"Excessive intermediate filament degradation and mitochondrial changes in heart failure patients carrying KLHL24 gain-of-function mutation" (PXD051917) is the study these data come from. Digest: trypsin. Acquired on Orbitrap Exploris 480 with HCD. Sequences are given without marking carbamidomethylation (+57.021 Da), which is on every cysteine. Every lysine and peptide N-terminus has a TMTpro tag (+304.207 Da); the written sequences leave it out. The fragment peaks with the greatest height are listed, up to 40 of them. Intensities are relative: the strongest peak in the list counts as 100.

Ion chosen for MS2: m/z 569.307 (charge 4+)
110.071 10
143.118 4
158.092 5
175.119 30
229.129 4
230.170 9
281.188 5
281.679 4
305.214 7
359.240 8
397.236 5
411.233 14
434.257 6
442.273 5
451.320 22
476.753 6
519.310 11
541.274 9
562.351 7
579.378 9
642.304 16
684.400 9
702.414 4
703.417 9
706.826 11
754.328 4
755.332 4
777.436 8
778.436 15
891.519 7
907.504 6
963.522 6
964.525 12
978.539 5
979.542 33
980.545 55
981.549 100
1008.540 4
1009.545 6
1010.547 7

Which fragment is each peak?
110.071: imm H
281.679: y(2)-NH3²⁺
305.214: tag ion
411.233: b(4)²⁺
442.273: b(1)
451.320: y(1)
476.753: b(5)²⁺
541.274: b(6)²⁺
562.351: y(2)-NH3
579.378: y(2)
642.304: b(8)²⁺
684.400: b(3)
706.826: b(9)²⁺

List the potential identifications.
HIEHMESDELGLQK, secure, 99%

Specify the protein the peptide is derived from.
E3 ubiquitin-protein ligase BRE1B (RNF40, O75150), residues 426 to 439.